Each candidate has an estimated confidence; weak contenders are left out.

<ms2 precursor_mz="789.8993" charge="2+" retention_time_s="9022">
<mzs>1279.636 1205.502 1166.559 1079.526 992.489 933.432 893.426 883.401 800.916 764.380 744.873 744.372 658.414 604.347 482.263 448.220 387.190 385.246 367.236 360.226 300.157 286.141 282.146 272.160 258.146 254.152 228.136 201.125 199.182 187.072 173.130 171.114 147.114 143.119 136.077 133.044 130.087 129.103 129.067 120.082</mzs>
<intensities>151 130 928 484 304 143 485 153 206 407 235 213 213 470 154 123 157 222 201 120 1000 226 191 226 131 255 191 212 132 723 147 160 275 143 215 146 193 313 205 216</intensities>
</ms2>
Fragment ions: y1 +K 147.114; y4 +GGV 360.226; y6 +PF 604.347; y7 +C(cam) 764.380; y8 +E 893.426; y9 +V 992.489; y10 +S 1079.526; y11 +S 1166.559; y12 +I 1279.636; b2 +EG 187.072; b3 +L 300.157; y1-H2O 129.103; y1-NH3 130.087; b3-H2O 282.146; b5-H2O 482.263; a3 272.160; int GL-CO 143.119; int GL 171.114; int IS-CO 173.130; int IS 201.125; immonium F 120.082; immonium C(cam) 133.044
Interpretation: EGLISSVEC(cam)PFGGVK (99%)
Chemical formula: C69H111N17O23S; Monoisotopic mass: 1577.7759 Da; Mass error: +5.1 ppm; Explained intensity: 69%; Bond coverage: 10 of 14; Protein: Succinate-semialdehyde dehydrogenase, mitochondrial (ALDH5A1, P51649); Precursor neutral mass: 1577.784 Da

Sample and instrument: Sample organism: Homo sapiens. Conditions of this sample: method: Q Exactive, LC-MS/MS. Dissociation method: HCD.